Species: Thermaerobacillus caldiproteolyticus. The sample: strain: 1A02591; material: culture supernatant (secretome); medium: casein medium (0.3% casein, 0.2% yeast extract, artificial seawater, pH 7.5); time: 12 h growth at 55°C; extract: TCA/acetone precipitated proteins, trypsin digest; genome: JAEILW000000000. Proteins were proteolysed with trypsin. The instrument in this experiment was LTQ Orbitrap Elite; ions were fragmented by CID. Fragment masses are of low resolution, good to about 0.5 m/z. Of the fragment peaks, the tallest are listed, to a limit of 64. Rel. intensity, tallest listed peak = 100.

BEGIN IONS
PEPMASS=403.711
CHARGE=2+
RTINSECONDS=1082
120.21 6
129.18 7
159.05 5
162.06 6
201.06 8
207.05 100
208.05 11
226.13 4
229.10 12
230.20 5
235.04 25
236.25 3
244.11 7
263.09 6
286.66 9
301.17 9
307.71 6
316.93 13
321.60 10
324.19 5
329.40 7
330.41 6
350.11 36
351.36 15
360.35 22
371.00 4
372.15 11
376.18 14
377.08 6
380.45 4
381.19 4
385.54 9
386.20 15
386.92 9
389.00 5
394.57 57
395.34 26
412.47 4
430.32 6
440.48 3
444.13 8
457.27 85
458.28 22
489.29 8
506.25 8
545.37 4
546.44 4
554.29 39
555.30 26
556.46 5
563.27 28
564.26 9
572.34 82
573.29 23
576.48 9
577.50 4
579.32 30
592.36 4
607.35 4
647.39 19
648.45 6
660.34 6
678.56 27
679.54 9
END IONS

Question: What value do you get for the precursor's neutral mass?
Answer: It is 805.407 Da, since (m/z − 1.00728) × 2 gives that value.

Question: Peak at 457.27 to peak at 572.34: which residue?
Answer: Spacing 115.07 -> aspartate (D), residue mass 115.03.

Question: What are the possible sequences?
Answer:
1. SFDRGPK | 99%

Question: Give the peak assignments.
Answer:
120.21: imm F
129.18: y(1)-H2O
207.05: a(2)
226.13: y(2)-H2O
229.10: y(4)²⁺
235.04: b(2)
244.11: y(2)
286.66: y(5)²⁺
301.17: y(3)
350.11: b(3)
360.35: y(6)²⁺
394.57: precursor-H2O²⁺
457.27: y(4)
458.28: y(4) iso1
489.29: b(4)-NH3
506.25: b(4)
563.27: b(5)
564.26: b(5) iso1
572.34: y(5)
573.29: y(5) iso1
660.34: b(6)

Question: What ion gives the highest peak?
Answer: The annotation at m/z 207.05 is a(2), which stands for the first 2 residues (SF), charge 1+, minus CO.

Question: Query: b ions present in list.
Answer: b2, b3, b4, b5 and b6.